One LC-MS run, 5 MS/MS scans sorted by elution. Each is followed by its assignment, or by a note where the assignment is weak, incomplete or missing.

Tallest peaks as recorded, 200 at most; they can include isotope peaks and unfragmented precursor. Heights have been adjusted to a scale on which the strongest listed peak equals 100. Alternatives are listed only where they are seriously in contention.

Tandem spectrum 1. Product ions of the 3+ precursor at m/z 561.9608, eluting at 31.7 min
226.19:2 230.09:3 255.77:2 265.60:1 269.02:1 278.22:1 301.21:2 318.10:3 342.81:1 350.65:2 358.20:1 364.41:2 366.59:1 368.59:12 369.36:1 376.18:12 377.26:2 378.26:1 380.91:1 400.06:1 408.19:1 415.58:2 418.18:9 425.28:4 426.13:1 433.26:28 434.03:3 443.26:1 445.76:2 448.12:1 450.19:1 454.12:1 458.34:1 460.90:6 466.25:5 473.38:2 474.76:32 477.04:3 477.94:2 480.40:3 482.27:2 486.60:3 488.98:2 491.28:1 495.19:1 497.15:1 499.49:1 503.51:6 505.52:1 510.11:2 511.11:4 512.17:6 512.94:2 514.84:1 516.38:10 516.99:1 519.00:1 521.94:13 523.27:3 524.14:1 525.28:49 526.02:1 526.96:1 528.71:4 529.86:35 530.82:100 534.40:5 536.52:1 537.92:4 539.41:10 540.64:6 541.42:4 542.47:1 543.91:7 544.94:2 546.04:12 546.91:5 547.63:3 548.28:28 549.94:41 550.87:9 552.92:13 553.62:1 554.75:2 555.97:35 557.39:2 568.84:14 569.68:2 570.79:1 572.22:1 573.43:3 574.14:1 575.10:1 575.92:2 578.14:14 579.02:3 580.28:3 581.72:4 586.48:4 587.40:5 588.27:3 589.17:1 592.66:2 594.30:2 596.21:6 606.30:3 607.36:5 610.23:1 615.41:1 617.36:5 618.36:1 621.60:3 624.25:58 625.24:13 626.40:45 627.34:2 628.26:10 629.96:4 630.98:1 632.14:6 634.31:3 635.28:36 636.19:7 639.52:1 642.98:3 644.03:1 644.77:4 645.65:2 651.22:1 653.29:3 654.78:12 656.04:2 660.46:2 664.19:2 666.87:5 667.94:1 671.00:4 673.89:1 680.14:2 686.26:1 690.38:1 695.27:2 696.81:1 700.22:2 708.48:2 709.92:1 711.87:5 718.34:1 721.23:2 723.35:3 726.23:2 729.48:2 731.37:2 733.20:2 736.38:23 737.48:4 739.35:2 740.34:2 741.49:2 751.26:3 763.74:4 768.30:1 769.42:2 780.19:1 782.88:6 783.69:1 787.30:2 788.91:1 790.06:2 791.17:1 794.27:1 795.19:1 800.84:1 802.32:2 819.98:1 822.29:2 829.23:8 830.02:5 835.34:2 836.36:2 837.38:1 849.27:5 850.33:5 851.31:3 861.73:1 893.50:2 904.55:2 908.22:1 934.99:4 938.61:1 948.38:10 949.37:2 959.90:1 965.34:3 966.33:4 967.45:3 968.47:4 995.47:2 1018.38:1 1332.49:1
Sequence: MHNQIPQVTSDGK[+229.1629]
Match probability: 99%
Bond coverage: 10 of 12 | Observed mass: 1682.861 Da
Fragment annotation:
* 376.18 = y1
* 433.26 = y2
* 548.28 = y3
* 635.28 = y4
* 736.38 = y5
* 368.59 = y5++
* 418.18 = y6++
* 482.27 = y7++
* 530.82 = y8++
* 587.40 = y9++
* 708.48 = y11++
* 511.11 = b4
* 624.25 = b5
* 849.27 = b7
* 948.38 = b8
* 474.76 = b8++
* 525.28 = b9++
* 568.84 = b10++
* 626.40 = b11++
* 654.78 = b12++
* 521.94 = y8-H2O++
* 516.38 = b9-H2O++
* 555.97 = parent-H2O+++
* 377.26 = y1 M+1
* 625.24 = b5 M+1
* 636.19 = y4 M+1
* 737.48 = y5 M+1
* 949.37 = b8 M+1

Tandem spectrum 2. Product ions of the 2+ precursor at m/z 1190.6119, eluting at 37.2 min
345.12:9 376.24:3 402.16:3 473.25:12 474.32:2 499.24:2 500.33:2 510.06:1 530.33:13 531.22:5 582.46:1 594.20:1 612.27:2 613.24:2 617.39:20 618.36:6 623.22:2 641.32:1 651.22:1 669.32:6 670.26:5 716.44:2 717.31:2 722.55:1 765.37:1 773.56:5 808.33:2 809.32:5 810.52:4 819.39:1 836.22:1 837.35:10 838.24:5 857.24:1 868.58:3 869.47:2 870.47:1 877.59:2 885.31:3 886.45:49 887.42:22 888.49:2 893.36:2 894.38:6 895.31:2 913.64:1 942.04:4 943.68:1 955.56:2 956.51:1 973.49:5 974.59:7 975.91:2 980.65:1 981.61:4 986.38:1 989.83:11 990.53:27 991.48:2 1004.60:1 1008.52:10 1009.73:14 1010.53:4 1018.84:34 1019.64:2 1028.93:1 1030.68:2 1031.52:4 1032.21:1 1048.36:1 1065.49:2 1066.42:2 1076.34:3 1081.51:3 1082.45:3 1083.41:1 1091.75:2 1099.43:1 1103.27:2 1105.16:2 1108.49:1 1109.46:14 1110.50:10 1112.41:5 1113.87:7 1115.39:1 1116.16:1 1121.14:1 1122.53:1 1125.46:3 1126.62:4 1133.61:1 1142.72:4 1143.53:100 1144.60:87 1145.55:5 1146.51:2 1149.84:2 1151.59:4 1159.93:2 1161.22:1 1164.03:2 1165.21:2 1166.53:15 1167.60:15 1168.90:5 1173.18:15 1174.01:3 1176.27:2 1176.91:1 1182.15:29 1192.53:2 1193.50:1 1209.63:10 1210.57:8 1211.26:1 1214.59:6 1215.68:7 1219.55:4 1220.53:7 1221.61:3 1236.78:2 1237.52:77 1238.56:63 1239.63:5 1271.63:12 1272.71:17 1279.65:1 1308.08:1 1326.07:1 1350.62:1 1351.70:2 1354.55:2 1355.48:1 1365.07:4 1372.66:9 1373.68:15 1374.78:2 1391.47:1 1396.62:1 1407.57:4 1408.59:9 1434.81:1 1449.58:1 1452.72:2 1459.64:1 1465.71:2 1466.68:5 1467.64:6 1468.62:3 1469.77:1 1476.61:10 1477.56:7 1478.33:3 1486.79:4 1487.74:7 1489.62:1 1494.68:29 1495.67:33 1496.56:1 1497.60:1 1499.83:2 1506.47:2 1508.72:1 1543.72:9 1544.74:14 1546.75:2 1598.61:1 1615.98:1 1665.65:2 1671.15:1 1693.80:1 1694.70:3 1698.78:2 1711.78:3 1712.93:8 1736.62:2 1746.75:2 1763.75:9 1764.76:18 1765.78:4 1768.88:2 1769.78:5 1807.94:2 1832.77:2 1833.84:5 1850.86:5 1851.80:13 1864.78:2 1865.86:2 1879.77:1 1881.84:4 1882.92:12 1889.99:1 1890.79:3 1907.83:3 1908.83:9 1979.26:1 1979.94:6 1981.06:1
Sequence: [+229.1629]-DGPP[+15.9949]GPAGNTGAP[+15.9949]GSP[+15.9949]GVSGPK[+229.1629]
Match probability: 70%
Observed mass: 2379.209 Da
Fragment annotation:
* 376.24 = y1
* 473.25 = y2
* 530.33 = y3
* 617.39 = y4
* 716.44 = y5
* 886.45 = y7
* 973.49 = y8
* 1143.53 = y10
* 1214.59 = y11
* 1271.63 = y12
* 1372.66 = y13
* 1486.79 = y14
* 1543.72 = y15
* 1711.78 = y17
* 1768.88 = y18
* 1881.84 = y19
* 989.83 = y20++
* 1018.84 = y21++
* 345.12 = b1
* 402.16 = b2
* 499.24 = b3
* 612.27 = b4
* 669.32 = b5
* 837.35 = b7
* 894.38 = b8
* 1008.52 = b9
* 1109.46 = b10
* 1166.53 = b11
* 1237.52 = b12
* 1407.57 = b14
* 1494.68 = b15
* 1763.75 = b18
* 1850.86 = b19
* 1907.83 = b20
* 955.56 = y8-H2O
* 1125.46 = y10-H2O
* 1126.62 = y10-NH3
* 1694.70 = y17-NH3
* 1219.55 = b12-H2O
* 1220.53 = b12-NH3
* 1476.61 = b15-H2O
* 1746.75 = b18-NH3
* 1832.77 = b19-H2O
* 1833.84 = b19-NH3
* 1890.79 = b20-NH3
* 809.32 = a7
* 1081.51 = a10
* 1466.68 = a15
* 474.32 = y2 M+1
* 531.22 = y3 M+1
* 618.36 = y4 M+1
* 838.24 = b7 M+1
* 887.42 = y7 M+1
* 895.31 = b8 M+1
* 1110.50 = b10 M+1
* 1144.60 = y10 M+1
* 1221.61 = b12-NH3 M+1
* 1238.56 = b12 M+1
* 1495.67 = b15 M+1

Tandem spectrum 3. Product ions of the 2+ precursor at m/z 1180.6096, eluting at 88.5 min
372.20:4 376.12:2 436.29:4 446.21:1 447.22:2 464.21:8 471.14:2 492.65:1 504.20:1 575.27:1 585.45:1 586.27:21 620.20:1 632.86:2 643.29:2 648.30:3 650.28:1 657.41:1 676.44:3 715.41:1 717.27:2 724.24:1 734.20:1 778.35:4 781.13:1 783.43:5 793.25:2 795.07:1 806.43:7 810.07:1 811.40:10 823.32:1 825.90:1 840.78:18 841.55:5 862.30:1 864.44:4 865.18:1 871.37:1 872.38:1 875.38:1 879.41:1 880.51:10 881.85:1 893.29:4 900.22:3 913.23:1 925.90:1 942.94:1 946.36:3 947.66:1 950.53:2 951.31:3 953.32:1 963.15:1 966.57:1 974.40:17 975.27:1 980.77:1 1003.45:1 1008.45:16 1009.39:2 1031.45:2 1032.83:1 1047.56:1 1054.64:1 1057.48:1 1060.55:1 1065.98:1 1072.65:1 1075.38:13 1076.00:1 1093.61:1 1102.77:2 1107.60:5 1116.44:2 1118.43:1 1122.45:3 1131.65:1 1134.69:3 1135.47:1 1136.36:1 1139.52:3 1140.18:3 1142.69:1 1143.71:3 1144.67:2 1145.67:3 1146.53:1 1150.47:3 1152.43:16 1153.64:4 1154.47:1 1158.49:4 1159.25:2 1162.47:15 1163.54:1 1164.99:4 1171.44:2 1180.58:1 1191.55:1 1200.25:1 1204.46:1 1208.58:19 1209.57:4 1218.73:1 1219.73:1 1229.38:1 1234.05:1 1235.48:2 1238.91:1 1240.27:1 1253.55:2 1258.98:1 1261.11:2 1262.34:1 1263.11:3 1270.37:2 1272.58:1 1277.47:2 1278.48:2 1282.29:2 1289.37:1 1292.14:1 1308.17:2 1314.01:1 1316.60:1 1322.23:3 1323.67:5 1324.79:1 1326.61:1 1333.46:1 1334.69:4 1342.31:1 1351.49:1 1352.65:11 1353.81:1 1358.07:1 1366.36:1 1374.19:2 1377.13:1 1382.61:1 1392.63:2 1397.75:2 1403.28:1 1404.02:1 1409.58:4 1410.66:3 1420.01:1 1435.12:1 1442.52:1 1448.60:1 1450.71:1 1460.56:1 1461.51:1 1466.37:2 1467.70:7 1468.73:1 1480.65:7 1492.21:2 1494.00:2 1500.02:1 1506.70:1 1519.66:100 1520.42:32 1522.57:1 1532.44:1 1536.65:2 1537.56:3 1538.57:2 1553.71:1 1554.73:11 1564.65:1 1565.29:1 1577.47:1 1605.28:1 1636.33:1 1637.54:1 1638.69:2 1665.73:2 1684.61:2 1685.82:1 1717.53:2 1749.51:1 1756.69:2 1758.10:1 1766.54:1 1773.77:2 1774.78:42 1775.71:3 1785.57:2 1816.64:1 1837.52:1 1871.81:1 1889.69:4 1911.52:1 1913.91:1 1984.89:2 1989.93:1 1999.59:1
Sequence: [+229.1629]-AAVN[+0.9840]GYSGSDTVGAGFTQAK[+229.1629]
Match probability: 98%
Bond coverage: 14 of 19 | Observed mass: 2359.205 Da
Fragment annotation:
* 376.12 = y1
* 676.44 = y4
* 880.51 = y6
* 1008.45 = y8
* 1107.60 = y9
* 1208.58 = y10
* 1323.67 = y11
* 1467.70 = y13
* 1554.73 = y14
* 1774.78 = y16
* 372.20 = b2
* 586.27 = b4
* 643.29 = b5
* 893.29 = b7
* 1152.43 = b10
* 1253.55 = b11
* 1352.65 = b12
* 1409.58 = b13
* 1480.65 = b14
* 1537.56 = b15
* 1684.61 = b16
* 1984.89 = b19
* 1334.69 = b12-H2O
* 1519.66 = b15-H2O
* 778.35 = a6
* 1009.39 = y8 M+1
* 1209.57 = y10 M+1
* 1324.79 = y11 M+1
* 1353.81 = b12 M+1
* 1468.73 = y13 M+1
* 1538.57 = b15 M+1
* 1775.71 = y16 M+1

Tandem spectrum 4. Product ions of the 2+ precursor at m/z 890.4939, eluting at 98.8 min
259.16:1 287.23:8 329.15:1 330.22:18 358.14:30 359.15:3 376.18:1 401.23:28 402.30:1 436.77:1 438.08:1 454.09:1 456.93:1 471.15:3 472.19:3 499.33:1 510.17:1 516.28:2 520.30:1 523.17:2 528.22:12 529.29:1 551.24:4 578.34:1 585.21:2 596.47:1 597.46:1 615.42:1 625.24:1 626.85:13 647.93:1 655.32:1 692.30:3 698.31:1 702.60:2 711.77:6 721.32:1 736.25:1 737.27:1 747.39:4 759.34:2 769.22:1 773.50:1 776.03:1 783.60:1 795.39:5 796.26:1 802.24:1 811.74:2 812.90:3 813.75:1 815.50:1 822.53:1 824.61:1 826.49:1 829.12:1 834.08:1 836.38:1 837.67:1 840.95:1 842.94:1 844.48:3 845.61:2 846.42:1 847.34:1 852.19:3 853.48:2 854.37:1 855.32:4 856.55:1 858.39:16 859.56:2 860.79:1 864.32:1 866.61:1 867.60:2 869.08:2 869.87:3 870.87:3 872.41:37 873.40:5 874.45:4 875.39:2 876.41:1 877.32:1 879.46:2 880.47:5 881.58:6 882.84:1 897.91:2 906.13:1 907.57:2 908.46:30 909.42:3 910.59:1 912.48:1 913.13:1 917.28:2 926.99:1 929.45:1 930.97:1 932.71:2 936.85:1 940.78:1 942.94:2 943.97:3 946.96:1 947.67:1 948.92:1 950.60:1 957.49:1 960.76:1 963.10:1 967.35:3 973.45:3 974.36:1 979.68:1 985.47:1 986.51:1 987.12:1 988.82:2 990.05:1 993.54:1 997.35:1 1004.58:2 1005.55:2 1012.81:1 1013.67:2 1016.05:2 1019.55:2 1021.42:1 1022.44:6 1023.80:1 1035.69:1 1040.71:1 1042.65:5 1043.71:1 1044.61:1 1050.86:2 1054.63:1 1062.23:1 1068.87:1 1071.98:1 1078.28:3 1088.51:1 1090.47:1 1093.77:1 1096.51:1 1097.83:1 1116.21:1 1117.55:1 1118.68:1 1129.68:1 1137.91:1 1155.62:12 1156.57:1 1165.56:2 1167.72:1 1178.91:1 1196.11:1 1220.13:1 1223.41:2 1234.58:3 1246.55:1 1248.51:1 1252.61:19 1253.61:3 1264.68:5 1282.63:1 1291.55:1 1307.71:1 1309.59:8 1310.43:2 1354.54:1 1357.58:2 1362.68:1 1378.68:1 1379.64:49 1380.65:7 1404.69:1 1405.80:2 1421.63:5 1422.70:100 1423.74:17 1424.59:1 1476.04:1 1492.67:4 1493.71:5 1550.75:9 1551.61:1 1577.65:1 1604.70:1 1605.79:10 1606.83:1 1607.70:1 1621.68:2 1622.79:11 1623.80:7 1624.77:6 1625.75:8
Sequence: [+229.1629]-GAP[+15.9949]GPP[+15.9949]GLP[+15.9949]GSVDLLR
Match probability: 75%
Observed mass: 1778.973 Da
Fragment annotation:
* 401.23 = y3
* 516.28 = y4
* 872.41 = y8
* 1042.65 = y10
* 1155.62 = y11
* 1252.61 = y12
* 626.85 = y12++
* 1309.59 = y13
* 1422.70 = y14
* 711.77 = y14++
* 1493.71 = y15
* 747.39 = y15++
* 287.23 = b1
* 358.14 = b2
* 471.15 = b3
* 528.22 = b4
* 795.39 = b7
* 908.46 = b8
* 1165.56 = b11
* 1264.68 = b12
* 1379.64 = b13
* 1492.67 = b14
* 1605.79 = b15
* 855.32 = y8-NH3
* 1234.58 = y12-H2O
* 330.22 = a2
* 880.47 = a8
* 881.58 = parent-H2O++
* 359.15 = b2 M+1
* 402.30 = y3 M+1
* 529.29 = b4 M+1
* 796.26 = b7 M+1
* 873.40 = y8 M+1
* 909.42 = b8 M+1
* 1043.71 = y10 M+1
* 1156.57 = y11 M+1
* 1253.61 = y12 M+1
* 1310.43 = y13 M+1
* 1380.65 = b13 M+1
* 1423.74 = y14 M+1
* 1606.83 = b15 M+1

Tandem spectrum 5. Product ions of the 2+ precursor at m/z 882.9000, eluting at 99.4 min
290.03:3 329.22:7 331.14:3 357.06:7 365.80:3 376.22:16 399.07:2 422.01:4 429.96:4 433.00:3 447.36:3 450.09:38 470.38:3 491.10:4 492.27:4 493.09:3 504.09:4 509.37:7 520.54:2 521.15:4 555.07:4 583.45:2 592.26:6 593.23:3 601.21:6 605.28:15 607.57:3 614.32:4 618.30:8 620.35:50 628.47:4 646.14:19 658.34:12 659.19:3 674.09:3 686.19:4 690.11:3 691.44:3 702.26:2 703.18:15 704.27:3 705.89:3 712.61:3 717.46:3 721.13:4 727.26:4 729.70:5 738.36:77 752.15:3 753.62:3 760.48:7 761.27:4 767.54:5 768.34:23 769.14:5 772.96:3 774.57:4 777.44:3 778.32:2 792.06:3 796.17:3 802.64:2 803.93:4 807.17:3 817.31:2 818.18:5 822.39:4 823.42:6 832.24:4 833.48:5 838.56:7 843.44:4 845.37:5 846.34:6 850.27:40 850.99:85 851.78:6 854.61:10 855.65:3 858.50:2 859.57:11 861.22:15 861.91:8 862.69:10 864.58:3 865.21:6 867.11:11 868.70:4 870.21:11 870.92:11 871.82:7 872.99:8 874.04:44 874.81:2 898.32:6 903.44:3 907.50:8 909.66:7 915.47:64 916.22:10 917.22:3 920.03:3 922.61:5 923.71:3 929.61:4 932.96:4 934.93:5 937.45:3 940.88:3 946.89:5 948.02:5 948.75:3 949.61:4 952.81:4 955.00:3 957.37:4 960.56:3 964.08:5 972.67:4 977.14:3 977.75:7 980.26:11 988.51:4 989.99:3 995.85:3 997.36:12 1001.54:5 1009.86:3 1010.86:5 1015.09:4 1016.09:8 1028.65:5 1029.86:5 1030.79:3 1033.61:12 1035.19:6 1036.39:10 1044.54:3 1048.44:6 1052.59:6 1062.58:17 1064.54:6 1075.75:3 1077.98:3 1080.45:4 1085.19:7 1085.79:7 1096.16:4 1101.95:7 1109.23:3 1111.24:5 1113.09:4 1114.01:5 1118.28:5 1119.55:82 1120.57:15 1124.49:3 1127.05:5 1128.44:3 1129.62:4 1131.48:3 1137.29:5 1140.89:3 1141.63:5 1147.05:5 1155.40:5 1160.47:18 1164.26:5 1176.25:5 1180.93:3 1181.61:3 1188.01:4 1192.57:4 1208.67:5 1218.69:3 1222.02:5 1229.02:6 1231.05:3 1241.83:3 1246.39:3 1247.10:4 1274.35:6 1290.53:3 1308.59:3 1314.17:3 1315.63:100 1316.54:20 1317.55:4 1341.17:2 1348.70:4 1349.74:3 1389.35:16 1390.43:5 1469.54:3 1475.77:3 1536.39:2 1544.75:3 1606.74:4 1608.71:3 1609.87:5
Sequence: C[+57.0215]EC[+57.0215]PVGFFYNDK[+229.1629]
Match probability: 99%
Bond coverage: 9 of 11 | Observed mass: 1763.785 Da
Fragment annotation:
* 376.22 = y1
* 605.28 = y3
* 768.34 = y4
* 915.47 = y5
* 1062.58 = y6
* 1119.55 = y7
* 1315.63 = y9
* 658.34 = y9++
* 738.36 = y10++
* 290.03 = b2
* 450.09 = b3
* 646.14 = b5
* 703.18 = b6
* 850.27 = b7
* 997.36 = b8
* 1160.47 = b9
* 1274.35 = b10
* 1389.35 = b11
* 832.24 = b7-H2O
* 874.04 = parent-H2O++
* 704.27 = b6 M+1
* 769.14 = y4 M+1
* 1120.57 = y7 M+1
* 1316.54 = y9 M+1
* 1390.43 = b11 M+1

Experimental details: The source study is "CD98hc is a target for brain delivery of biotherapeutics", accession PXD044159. Sample source (organism): Homo sapiens. Proteolysis was carried out with trypsin. Mass spectrometer: Orbitrap Fusion. Fragmentation method: CID. Expect fragment mass errors of up to 0.5 m/z.